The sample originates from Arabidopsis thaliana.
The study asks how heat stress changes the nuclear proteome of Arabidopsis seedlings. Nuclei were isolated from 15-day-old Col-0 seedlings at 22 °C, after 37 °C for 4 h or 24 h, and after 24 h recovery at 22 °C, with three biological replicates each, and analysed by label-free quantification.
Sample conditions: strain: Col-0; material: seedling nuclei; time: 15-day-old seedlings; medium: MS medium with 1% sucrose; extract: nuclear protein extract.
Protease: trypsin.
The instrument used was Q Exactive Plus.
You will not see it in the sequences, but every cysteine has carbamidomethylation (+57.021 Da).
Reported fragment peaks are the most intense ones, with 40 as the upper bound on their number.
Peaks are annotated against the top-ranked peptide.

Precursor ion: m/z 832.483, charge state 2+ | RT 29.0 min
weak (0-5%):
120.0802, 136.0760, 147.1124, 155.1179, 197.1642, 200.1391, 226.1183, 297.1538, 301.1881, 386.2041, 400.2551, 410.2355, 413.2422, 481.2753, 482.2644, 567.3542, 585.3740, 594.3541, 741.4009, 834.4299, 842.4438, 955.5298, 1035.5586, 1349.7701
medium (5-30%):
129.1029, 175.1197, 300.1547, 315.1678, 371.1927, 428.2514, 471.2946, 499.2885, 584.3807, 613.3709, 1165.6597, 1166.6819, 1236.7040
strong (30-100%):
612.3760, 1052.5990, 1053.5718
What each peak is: 175.1197 y1, 200.1391 b2, 297.1538 b3-H2O, 300.1547 internal ADL, 315.1678 b3, 371.1927 internal ADLA, 400.2551 a4, 410.2355 b4-H2O, 413.2422 internal DLAI, 428.2514 b4, 471.2946 a5, 481.2753 b5-H2O, 482.2644 b5-NH3, 499.2885 b5, 584.3807 a6, 594.3541 b6-H2O, 612.3760 b6, 741.4009 y7, 842.4438 y8, 955.5298 y9, 1035.5586 y10-NH3, 1052.5990 y10, 1165.6597 y11, 1236.7040 y12, 1349.7701 y13
Rank 1: KADLAIPITSHASLAR (confidence 99%)
Mods: none
Elemental formula: C73H126N22O22
Calculated monoisotopic mass: 1662.9417 Da
Explained intensity: 70%
Bonds covered: 9 of 15
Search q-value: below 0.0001
Observed mass: 1662.951 Da
Residues whose order the peaks leave open: K1-A2, S10-A15